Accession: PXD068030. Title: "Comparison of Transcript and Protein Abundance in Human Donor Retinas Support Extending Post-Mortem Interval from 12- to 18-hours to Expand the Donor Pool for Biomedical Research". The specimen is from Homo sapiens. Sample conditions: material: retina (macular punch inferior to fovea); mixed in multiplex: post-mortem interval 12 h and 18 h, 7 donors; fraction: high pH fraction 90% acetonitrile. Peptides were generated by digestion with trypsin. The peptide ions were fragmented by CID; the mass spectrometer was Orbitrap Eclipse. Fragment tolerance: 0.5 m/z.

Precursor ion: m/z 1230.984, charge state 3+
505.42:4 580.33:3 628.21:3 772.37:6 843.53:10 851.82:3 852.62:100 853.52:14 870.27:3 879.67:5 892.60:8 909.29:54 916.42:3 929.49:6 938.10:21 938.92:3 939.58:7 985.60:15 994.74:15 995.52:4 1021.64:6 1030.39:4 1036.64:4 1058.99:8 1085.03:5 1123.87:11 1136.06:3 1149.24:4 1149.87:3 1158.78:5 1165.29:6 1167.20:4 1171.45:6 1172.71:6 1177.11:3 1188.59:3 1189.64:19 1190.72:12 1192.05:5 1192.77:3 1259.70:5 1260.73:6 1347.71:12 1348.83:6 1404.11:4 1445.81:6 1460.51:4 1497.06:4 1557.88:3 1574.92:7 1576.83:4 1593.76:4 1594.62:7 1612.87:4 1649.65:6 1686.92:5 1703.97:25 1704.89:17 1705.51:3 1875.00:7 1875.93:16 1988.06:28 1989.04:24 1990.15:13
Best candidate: [+304.2071]-SLGPLGGGSQTWEGSGVLPC[+57.0215]VGTPAEQALEK[+304.2071]
Assignment confidence: 90%
Mods: a TMTpro tag on the N-terminus, carbamidomethylation on C20 and a TMTpro tag on K31; Chemical formula: C149[13C]14H262N38[15N]4O52S; Matched intensity: 68%; Cleavages seen: 13 of 30; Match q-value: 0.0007; Protein: Retinol-binding protein 3 (RBP3, P10745); Protein's organism: Homo sapiens; Measured neutral mass: 3689.930 Da
Annotated peaks: [(505.42, "b2"), (580.33, "y2"), (852.62, "y13^2"), (879.67, "b16-H2O^2"), (892.60, "y5"), (909.29, "y14^2"), (938.10, "b17^2"), (985.60, "b18-H2O^2"), (994.74, "b18^2"), (1021.64, "y6"), (1123.87, "y19^2"), (1158.78, "b10"), (1189.64, "y8"), (1190.72, "y8 M+1"), (1259.70, "b11"), (1347.71, "y10"), (1348.83, "y10 M+1"), (1445.81, "b12"), (1460.51, "y26^2"), (1557.88, "b13-NH3"), (1574.92, "b13"), (1593.76, "y29^2"), (1686.92, "y13-NH3"), (1703.97, "y13"), (1704.89, "y13 M+1"), (1875.00, "b17"), (1988.06, "b18"), (1989.04, "b18 M+1")]